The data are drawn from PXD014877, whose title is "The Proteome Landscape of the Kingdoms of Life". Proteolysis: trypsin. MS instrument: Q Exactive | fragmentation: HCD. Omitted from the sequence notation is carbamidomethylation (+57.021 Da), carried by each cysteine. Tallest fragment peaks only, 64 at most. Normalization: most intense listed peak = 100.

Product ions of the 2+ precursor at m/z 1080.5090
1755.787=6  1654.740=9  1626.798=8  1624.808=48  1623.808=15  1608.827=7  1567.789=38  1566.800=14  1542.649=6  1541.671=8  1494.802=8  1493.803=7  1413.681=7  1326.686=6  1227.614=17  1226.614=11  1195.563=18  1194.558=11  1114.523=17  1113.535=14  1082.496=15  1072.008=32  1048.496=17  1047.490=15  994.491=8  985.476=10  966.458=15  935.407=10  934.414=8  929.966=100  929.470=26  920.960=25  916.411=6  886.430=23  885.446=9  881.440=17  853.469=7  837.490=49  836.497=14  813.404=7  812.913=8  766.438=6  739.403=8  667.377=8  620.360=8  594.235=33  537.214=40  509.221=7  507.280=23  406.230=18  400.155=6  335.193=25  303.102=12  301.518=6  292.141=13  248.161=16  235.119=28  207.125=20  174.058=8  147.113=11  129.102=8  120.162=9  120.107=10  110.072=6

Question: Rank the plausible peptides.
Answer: (ac)-MEPHGPGSVLFGCELTASTK - high, 99%

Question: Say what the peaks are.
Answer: b4 = 537.214 | b5 = 594.235 | precursor-NH3^2+ = 1072.008 | y18^2+ = 929.470 | y18-NH3^2+ = 920.960 | y3 = 335.193 | y5 = 507.280 | y4 = 406.230 | y11 isotope = 1227.614 | b10 isotope = 1048.496 | y2 = 248.161 | y9 = 966.458 | y16 = 1623.808 | b10 = 1047.490 | y15 = 1566.800 | y10 = 1113.535 | int PHG = 292.141 | b2 = 303.102 | y1 = 147.113 | b11 = 1194.558 | y11 = 1226.614 | y19-NH3^2+ = 985.476 | b9 = 934.414 | y6 = 620.360 | b1 = 174.058 | y1-H2O = 129.102 | a4 = 509.221 | Imm-H = 110.072 | b9-H2O = 916.411 | b3 = 400.155

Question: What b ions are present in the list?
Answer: b1, b2, b3, b4, b5, b9, b10 and b11.

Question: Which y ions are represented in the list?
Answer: y1, y2, y3, y4, y5, y6, y9, y10, y11, y15, y16 and y18.

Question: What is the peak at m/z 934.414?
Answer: The signal at m/z 934.414 corresponds to b9, namely the first 9 residues (MEPHGPGSV), charge 1+.

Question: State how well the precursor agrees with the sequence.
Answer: +0.3 ppm, based on a calculated m/z of 1080.5086.